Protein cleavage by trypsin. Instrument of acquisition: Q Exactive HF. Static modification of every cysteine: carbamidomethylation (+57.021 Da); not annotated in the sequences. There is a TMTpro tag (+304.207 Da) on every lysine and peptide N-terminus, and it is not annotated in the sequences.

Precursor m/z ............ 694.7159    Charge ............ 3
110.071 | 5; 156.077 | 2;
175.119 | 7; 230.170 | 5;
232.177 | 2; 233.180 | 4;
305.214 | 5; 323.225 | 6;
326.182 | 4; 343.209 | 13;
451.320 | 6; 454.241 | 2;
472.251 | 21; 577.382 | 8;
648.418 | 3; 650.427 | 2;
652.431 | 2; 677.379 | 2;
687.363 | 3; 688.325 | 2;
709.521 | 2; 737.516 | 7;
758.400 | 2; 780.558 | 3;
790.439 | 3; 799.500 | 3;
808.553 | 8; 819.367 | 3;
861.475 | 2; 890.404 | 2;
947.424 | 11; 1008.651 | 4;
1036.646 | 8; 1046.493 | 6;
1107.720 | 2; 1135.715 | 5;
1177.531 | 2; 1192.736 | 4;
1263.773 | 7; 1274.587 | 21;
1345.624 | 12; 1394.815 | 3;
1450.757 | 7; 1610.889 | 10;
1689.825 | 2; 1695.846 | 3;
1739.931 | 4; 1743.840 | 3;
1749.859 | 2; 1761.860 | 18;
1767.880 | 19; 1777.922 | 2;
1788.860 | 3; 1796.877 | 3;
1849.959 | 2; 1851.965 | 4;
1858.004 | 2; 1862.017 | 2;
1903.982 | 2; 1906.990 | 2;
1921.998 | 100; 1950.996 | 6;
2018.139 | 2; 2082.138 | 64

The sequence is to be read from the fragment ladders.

Precursor m/z 694.7159, charge 3+, neutral mass 2081.126 Da.

Start at 19.018 (water plus a proton) and follow the y series from the C-terminus:
y1 175.119: +156.101 = R
y3 343.209: +168.090 = a mass that would fit A + P
y4 472.251: +129.042 = E
y6 688.325: +216.074 = a mass that would fit D + T, or E + S
y7 819.367: +131.042 = M
y8 890.404: +71.037 = A
y9 947.424: +57.020 = G
y10 1046.493: +99.069 = V
y11 1177.531: +131.038 = M
y12 1274.587: +97.056 = P
y13 1345.624: +71.037 = A
From the last y ion to the intact peptide (MH+): 736.51 = K(+304.21) with the terminal +304.21

b fragments, read from the N-terminus, starting with one proton (1.007):
b1 737.516: +736.509 = K(+304.21) with the terminal +304.21
b2 808.553: +71.037 = A
b4 1036.646: +228.093 = a mass that would fit D + L/I, or E + V, or M + P, or N + N
b5 1135.715: +99.069 = V
b6 1192.736: +57.021 = G
b7 1263.773: +71.037 = A
b8 1394.815: +131.042 = M
b10 1610.889: +216.074 = a mass that would fit D + T, or E + S
b11 1739.931: +129.042 = E
Taking water and the last b ion from MH+ leaves 324.19 = unidentified residues

Sequence with mass gaps: KAPMVGAM(216.074 Da)E(168.090 Da)R.

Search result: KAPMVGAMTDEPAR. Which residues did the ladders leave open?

216.074: TD, 216.075 by calculation
168.090: PA, 168.090 by calculation
Peptide mass: 2081.126 Da (calculated).

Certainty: 99%
Matched peaks: y1 175.119; y3 343.209; y4 472.251; y6 688.325; y7 819.367; y8 890.404; y9 947.424; y10 1046.493; y11 1177.531; y12 1274.587; y13 1345.624; b1 737.516; b2 808.553; b4 1036.646; b5 1135.715; b6 1192.736; b7 1263.773; b8 1394.815; b10 1610.889; b11 1739.931; y3-NH3 326.182; y4-H2O 454.241; a1 709.521; a2 780.558; a4 1008.651; a5 1107.720; precursor 2082.138; tag ion 305.214